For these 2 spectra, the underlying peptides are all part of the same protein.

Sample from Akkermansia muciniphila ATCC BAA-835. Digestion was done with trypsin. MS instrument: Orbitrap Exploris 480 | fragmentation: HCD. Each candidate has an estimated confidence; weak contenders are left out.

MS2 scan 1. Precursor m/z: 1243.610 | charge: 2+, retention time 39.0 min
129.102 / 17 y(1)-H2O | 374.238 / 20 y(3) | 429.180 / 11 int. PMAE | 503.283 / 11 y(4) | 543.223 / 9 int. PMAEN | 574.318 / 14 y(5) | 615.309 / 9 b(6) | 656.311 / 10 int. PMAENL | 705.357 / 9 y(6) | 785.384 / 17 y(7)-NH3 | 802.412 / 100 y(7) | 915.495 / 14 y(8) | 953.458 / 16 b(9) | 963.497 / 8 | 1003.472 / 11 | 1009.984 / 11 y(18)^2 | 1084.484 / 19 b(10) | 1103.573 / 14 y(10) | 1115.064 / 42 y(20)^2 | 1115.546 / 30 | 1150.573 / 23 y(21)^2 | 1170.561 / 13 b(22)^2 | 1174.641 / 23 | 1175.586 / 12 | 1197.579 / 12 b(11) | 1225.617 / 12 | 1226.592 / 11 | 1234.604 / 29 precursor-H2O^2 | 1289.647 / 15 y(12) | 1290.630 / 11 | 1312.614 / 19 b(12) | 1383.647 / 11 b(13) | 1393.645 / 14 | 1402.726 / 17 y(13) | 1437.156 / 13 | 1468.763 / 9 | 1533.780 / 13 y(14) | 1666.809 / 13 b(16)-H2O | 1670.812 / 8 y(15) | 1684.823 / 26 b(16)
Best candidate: GEAPLFNSHMLDASTLPMAENLK
Match probability: 0.99

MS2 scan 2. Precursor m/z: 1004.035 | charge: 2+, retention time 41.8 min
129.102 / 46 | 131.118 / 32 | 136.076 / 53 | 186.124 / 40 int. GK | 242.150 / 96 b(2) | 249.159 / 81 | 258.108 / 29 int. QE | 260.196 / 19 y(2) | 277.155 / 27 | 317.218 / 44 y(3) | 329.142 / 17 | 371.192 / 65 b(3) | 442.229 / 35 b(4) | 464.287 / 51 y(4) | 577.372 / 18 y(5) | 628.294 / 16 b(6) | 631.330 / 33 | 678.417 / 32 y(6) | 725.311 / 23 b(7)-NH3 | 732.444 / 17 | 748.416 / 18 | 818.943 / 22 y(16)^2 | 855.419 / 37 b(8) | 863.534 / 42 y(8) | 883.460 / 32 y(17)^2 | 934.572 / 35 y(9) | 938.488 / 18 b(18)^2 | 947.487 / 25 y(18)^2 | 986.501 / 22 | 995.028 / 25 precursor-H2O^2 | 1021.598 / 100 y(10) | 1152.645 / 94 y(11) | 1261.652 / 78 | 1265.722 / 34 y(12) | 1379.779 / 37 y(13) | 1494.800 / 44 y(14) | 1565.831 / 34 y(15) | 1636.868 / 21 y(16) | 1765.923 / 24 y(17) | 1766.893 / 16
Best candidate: LQEAADNLMSAGKTLFGKI
Match probability: 0.99

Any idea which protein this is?
Fructose-bisphosphate aldolase (Amuc_0721, B2UQ23).

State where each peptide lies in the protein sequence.
GEAPLFNSHMLDASTLPMAENLK (120-142), LQEAADNLMSAGKTLFGKI (325-343).

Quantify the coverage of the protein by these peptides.
Covered residues: 42/343 (12%).